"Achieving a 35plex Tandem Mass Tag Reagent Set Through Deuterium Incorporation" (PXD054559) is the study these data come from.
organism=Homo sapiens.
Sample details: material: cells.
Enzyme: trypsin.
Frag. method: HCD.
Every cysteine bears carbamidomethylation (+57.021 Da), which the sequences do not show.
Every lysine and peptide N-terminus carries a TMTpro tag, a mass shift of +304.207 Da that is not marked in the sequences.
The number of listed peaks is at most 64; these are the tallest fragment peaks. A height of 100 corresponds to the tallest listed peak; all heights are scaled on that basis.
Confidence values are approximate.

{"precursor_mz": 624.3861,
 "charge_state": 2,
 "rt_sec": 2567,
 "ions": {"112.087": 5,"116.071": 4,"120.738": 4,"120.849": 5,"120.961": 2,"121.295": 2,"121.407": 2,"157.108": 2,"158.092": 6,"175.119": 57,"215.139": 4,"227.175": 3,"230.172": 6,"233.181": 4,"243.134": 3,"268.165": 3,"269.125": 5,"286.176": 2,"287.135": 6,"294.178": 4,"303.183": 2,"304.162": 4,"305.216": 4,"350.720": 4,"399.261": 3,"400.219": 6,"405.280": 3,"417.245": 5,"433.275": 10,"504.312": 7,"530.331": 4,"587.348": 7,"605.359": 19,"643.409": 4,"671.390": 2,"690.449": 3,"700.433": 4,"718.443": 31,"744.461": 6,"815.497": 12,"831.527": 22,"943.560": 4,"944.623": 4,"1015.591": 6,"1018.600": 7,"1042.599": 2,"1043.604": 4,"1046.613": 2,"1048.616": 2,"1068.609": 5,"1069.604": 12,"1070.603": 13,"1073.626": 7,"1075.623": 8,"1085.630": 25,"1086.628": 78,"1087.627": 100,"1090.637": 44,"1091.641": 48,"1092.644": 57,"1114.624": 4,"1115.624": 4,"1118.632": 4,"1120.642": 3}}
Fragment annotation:
112.087,immonium R-NH3
157.108,y1-H2O
158.092,y1-NH3
175.119,y1
268.165,int(ATL-H2O)
286.176,int(ATL)
287.135,y2-NH3
304.162,y2
305.216,whole tag
399.261,int(ATLL)
400.219,y3-NH3
405.280,a1
417.245,y3
433.275,b1
504.312,b2
530.331,y4
587.348,b3-H2O
605.359,b3
643.409,y5
690.449,a4
700.433,b4-H2O
718.443,b4
744.461,y6
815.497,y7
831.527,b5
Proposed peptides:
#1 QATLLLER | secure
PTMs: only the fixed ones; Chemical formula: C49[13C]7H99N13[15N]2O16; Theoretical neutral mass: 1246.7570 Da; Error: +0.5 ppm; Intensity explained: 32%; Backbone bonds with an ion: 7 of 7; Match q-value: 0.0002; Organism: Homo sapiens; Stretches of unproven order: none